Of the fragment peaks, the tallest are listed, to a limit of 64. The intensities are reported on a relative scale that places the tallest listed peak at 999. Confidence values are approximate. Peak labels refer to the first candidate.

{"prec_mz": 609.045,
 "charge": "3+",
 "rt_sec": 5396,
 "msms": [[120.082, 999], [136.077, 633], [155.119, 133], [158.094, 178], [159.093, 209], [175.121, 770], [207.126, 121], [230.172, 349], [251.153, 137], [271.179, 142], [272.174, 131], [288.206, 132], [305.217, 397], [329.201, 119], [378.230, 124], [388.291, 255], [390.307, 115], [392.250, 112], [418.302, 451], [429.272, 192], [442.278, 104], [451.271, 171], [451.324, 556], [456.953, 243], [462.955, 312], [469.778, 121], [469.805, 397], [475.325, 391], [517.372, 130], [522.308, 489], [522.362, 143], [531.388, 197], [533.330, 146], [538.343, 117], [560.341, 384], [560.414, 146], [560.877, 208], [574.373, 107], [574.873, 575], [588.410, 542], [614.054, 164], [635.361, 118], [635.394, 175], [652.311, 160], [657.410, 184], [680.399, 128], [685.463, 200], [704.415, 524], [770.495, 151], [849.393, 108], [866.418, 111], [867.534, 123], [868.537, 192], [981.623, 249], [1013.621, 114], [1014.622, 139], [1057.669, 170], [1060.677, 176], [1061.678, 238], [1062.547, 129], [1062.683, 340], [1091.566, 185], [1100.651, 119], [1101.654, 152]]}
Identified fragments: 175.121 y1, 657.410 y7, 770.495 y8, 1013.621 y11, 1100.651 y12, 704.415 y15^2, 418.302 b1, 475.325 b2, 588.410 b3, 158.094 y1-17, 469.778 b7-18^2, 390.307 a1, 560.414 a3, 305.217 intact tag, 1014.622 y11+i, 1101.654 y12+i
Leading candidate: (+304.21)-IGIHSGSVLAGVVGVR, high, 99%
Mods: a TMTpro tag on the N-terminus
Backbone bonds with an ion: 8 of 15
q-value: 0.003
Protein: Guanylate cyclase soluble subunit alpha-2 (Gucy1a2, F8VQK3)
Organism: Mus musculus
Measured neutral mass: 1824.113 Da

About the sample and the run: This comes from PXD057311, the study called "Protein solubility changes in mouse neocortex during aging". Source species: Mus musculus. Experimental condition: run type: fraction series; material: neocortex; fraction: basic pH fraction 30. The digesting enzyme was trypsin. The spectra come from Orbitrap Exploris 480, and fragmentation was by HCD.